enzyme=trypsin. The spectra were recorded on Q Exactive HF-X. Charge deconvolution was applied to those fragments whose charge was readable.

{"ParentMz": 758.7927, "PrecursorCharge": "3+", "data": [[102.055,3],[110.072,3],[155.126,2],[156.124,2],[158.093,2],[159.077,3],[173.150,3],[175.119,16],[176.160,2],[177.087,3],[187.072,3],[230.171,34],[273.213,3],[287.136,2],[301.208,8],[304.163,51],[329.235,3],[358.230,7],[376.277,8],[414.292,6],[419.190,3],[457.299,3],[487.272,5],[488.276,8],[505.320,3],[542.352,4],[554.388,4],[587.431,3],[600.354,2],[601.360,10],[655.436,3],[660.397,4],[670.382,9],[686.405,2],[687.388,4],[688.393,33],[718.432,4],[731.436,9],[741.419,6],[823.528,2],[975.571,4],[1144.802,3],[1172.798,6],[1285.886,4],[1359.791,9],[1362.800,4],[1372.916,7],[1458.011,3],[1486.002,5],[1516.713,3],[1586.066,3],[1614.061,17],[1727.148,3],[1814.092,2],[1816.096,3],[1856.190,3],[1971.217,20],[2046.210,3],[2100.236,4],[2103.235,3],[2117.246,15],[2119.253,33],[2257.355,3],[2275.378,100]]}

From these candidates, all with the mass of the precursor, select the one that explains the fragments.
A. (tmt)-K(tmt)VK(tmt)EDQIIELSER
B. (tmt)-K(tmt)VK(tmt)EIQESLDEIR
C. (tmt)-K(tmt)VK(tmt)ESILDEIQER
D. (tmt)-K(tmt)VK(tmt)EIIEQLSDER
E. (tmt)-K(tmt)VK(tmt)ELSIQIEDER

E
The matched b and y ions number 6 for A, 5 for B, 8 for C, 9 for D and 12 for E.

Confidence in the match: secure, 99%
Interpreted peaks:
ion	m/z
imm(E)	102.055
y1-NH3+	158.093
y1+	175.119
tag ion	230.171
y2-NH3+	287.136
y2+	304.163
y3+	419.190
b1+	587.431
a4+	1144.802
b4+	1172.798
b5+	1285.886
b6+	1372.916
a7+	1458.011
b7+	1486.002
a8+	1586.066
b8+	1614.061
b9+	1727.148
b10+	1856.190
b11+	1971.217